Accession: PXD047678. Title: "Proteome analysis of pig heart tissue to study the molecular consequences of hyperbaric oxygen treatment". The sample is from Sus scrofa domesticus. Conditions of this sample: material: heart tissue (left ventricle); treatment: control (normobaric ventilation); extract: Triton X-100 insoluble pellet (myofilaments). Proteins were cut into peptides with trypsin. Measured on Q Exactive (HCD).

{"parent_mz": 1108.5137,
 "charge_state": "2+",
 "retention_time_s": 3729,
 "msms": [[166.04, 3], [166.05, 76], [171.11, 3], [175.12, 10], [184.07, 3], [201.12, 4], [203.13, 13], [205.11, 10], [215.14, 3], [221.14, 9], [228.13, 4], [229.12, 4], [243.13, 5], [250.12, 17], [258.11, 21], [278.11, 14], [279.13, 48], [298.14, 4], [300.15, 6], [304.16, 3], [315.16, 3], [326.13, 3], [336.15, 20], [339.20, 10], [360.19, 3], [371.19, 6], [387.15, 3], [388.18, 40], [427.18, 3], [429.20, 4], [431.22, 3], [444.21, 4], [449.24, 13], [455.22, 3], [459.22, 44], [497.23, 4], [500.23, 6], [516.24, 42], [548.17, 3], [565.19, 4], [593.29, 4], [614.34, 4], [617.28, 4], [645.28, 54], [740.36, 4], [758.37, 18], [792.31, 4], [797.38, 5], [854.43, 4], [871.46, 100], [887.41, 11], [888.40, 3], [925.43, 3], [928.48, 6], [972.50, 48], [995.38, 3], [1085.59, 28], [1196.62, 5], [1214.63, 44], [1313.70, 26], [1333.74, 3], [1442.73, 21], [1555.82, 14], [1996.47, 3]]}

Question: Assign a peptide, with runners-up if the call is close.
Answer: {"NYDGDVQSDILAQGFGSLGLM[Oxidation]": "99%"}

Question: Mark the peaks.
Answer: 166.05 is y1 | 279.13 is y2 | 336.15 is y3 | 449.24 is y4 | 593.29 is y6 | 740.36 is y7 | 797.38 is y8 | 925.43 is y9 | 278.11 is b2 | 565.19 is b5 | 792.31 is b7 | 215.14 is y2-CH4SO | 548.17 is b5-NH3 | 250.12 is a2 | 315.16 is internal VQS | 387.15 is internal DGDV

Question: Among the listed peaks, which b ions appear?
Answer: b2, b5 and b7.